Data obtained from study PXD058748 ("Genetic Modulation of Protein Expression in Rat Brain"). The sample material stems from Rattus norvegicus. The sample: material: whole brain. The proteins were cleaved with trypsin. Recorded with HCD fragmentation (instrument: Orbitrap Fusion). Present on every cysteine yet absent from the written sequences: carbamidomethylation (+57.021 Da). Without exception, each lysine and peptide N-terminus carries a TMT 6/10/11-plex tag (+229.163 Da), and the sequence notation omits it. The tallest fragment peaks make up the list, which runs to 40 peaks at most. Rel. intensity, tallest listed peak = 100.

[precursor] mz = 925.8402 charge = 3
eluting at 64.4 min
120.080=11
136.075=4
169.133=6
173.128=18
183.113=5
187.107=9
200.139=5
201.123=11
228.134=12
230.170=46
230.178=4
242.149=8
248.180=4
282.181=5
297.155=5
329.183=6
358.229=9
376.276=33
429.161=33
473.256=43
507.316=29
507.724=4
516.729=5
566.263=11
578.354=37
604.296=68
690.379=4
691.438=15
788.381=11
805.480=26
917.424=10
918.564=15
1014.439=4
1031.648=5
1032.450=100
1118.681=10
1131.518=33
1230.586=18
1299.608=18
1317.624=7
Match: QDMPSEDVVSLQVSLINLAMK
Confidence in the match: 99%
Chemical formula: C115[13C]8H209N27[15N]2O38S2 | Theoretical neutral mass: 2774.4964 Da | Matched intensity: 91% | Backbone bonds with an ion: 17 of 20 | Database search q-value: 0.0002 | Species: Rattus norvegicus | Observed mass: 2774.499 Da
Peak labels:
376.276 y1
507.316 y2
578.354 y3
691.438 y4
805.480 y5
918.564 y6
1031.648 y7
1118.681 y8
358.229 b1
473.256 b2
604.296 b3
788.381 b5
917.424 b6
1032.450 b7
1131.518 b8
1230.586 b9
1317.624 b10
1014.439 b7-H2O
1299.608 b10-H2O
173.128 int(SL-CO)
183.113 int(SL-H2O)
187.107 int(VS)
200.139 int(QV-CO)
201.123 int(SL)
228.134 int(QV)
242.149 int(LQ)
329.183 int(SLQ)
429.161 int(PSED)
230.170 whole tag